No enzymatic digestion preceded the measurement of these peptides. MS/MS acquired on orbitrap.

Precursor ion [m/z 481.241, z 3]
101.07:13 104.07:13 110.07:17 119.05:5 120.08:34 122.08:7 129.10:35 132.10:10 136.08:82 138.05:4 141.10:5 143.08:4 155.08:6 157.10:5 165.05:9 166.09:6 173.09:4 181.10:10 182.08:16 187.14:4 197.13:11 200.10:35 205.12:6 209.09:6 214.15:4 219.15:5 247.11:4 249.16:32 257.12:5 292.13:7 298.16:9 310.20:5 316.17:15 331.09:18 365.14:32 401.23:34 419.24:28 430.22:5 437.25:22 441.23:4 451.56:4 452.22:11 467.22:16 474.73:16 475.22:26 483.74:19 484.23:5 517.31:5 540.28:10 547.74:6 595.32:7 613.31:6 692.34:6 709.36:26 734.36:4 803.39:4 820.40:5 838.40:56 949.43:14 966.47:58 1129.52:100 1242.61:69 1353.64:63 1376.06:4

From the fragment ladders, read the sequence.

The neutral mass is 1440.701 Da for the 3+ precursor at m/z 481.241.

From the C-terminus, the y series, with water plus one proton (19.018) as its origin:
y1 182.08: +163.06 = Y
y3 467.22: +285.14 = perhaps E + R, or V + W (order unknown)
y4 595.32: +128.10 = K
y5 709.36: +114.04 = N
y6 838.40: +129.04 = E
y7 966.47: +128.07 = Q
y8 1129.52: +163.05 = Y
y9 1242.61: +113.09 = L/I
How far from the last y ion to MH+? 199.10 = perhaps A + Q (order unknown)

Putting the steps together: {199.10}LYQENK{285.14}Y. This is not a full sequence. Each L may be isoleucine.

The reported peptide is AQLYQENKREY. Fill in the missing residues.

Gap 199.10 -> AQ (199.096)
Gap 285.14 -> RE (285.144)
The peptide's calculated mass is 1440.700 Da.

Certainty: 0.99
Annotation: y1 = 182.08; y3 = 467.22; y4 = 595.32; y4++ = 298.16; y5 = 709.36; y6 = 838.40; y7 = 966.47; y7++ = 483.74; y8 = 1129.52; y9 = 1242.61; b2 = 200.10; y5-NH3 = 692.34; y6-H2O = 820.40; y7-NH3 = 949.43; y7-H2O++ = 474.73; y7-NH3++ = 475.22; y10-NH3 = 1353.64; internal-YQ = 292.13; Q immonium = 101.07; Y immonium = 136.08